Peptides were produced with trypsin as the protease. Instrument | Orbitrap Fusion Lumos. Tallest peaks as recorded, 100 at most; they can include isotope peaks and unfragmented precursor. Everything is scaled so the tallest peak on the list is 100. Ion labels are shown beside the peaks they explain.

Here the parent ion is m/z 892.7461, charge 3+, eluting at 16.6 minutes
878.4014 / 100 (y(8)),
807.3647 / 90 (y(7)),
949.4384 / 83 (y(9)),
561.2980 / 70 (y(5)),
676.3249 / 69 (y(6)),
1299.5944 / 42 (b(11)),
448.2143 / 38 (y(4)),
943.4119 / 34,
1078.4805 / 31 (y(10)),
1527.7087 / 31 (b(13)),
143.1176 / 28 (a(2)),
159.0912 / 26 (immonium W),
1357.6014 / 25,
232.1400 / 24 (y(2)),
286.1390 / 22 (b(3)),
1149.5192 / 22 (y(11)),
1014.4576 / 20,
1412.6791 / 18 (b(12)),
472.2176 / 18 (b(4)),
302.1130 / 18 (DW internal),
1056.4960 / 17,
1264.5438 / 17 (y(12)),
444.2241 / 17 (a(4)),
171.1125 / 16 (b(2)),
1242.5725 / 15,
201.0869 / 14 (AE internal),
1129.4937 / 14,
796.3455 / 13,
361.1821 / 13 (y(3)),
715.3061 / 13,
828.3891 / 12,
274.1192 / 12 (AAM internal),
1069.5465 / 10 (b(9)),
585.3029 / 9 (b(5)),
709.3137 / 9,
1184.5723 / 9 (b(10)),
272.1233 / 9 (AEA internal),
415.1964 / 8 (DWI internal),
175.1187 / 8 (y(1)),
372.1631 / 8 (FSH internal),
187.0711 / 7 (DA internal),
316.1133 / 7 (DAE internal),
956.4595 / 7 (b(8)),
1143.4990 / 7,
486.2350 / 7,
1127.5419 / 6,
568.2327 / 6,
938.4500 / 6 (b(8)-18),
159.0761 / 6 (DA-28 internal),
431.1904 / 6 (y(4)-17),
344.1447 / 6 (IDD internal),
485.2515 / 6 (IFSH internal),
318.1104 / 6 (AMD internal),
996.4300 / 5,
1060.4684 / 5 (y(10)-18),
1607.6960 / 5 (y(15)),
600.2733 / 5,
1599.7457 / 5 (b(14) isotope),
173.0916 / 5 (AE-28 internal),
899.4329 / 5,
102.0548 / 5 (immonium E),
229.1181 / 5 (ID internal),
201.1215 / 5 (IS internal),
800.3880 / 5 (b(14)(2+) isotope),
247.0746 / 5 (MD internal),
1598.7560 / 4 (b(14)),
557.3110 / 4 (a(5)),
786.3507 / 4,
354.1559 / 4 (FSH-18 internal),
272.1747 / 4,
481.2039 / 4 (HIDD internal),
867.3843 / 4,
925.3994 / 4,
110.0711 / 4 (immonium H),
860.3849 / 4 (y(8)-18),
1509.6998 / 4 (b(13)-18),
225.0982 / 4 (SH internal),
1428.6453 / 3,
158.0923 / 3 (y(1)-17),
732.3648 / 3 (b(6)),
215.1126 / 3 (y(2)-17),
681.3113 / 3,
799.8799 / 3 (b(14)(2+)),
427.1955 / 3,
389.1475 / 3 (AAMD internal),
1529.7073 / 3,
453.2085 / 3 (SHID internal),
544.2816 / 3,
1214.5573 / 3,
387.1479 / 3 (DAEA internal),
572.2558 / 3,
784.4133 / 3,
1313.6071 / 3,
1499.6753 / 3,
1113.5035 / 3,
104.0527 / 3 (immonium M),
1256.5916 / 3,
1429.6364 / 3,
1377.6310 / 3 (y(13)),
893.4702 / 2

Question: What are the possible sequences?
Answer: AVDWIFSHIDDLDAEAAMDISEGR
Reliability: firm

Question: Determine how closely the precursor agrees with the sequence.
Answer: Error -0.3 ppm vs. calculated m/z 892.7464.

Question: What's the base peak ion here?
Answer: m/z 878.4014 = y(8); the last 8 residues (AMDISEGR), charge 1+.

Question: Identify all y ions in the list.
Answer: y1, y2, y3, y4, y5, y6, y7, y8, y9, y10, y11, y12, y13 and y15.